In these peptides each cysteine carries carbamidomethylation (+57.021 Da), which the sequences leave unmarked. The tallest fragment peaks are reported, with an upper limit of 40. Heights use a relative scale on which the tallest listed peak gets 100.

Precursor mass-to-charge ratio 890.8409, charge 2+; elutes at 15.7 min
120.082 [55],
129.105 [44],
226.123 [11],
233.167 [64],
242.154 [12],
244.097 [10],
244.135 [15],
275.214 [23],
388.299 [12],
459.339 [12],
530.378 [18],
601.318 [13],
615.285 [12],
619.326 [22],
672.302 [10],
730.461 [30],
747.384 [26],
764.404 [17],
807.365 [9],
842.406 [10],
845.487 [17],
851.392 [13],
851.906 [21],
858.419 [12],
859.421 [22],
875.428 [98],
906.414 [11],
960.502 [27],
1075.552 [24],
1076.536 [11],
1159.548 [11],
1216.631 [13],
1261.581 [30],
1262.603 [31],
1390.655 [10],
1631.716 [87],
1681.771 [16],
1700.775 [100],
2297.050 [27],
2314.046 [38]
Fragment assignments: 242.154 -> b3
Best match: AAVLS(ph)DSEDDAGNAS(ph)AK - 40%; else AAVLSDS(ph)EDDAGNAS(ph)AK - 15%

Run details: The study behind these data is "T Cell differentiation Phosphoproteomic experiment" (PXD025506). This sample is of Mus musculus origin. The sample: strain: D10.G4.1 T cell line; material: CD4+ T cells; time: 10 min; medium: RPMI 1640 with 10% fetal bovine serum and IL-2; extract: Fe-NTA phosphopeptide enrichment of tryptic digest. Protein cleavage by trypsin. Instrument = Q Exactive HF.